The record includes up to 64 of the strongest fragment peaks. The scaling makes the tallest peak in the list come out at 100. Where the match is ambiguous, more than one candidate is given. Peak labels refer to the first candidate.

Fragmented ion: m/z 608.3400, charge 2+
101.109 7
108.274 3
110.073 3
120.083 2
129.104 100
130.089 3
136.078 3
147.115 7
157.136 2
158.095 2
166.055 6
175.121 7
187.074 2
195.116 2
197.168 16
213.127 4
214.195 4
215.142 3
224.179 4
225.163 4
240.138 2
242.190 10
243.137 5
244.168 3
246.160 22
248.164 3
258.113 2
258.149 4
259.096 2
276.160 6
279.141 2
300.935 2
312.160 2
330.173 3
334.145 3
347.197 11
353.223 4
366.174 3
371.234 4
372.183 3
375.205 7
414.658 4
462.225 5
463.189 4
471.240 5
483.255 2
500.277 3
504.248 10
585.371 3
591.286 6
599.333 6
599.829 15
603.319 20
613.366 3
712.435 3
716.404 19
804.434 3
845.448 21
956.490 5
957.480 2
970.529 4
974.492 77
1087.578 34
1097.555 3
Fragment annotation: 175.121 y1 +R, 246.160 y2 +A, 375.205 y3 +E, 504.248 y4 +E, 603.319 y5 +V, 716.404 y6 +L, 845.448 y7 +E, 974.492 y8 +E, 1087.578 y9 +I, 242.190 b2 +KI, 371.234 b3 +E, 500.277 b4 +E, 613.366 b5 +L, 712.435 b6 +V, 970.529 b8 +EE, 158.095 y1-NH3, 956.490 y8-H2O, 224.179 b2-H2O, 225.163 b2-NH3, 353.223 b3-H2O, 483.255 b4-NH3, 101.109 a1, 214.195 a2, 585.371 a5, 599.333 prec-H2O(2+), 599.829 prec-NH3(2+), 215.142 internal-IE-CO, 243.137 internal-IE, 259.096 internal-EE, 372.183 internal-IEE
Top hit: KIEELVEEAR 99%
Formula: C52H90N14O19
Backbone bonds with an ion: 9 of 9
Order not fixed by the main ion series: none

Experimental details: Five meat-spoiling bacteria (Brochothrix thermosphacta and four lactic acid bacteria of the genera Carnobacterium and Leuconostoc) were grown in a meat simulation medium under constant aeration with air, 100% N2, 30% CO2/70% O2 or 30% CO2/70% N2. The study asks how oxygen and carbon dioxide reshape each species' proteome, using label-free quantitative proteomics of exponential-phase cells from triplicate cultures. Recorded for this sample: material: bacterial cells; medium: meat simulation medium; time: exponential growth phase. Proteins were cut into peptides with trypsin. Acquisition: HCD on Q Exactive HF-X.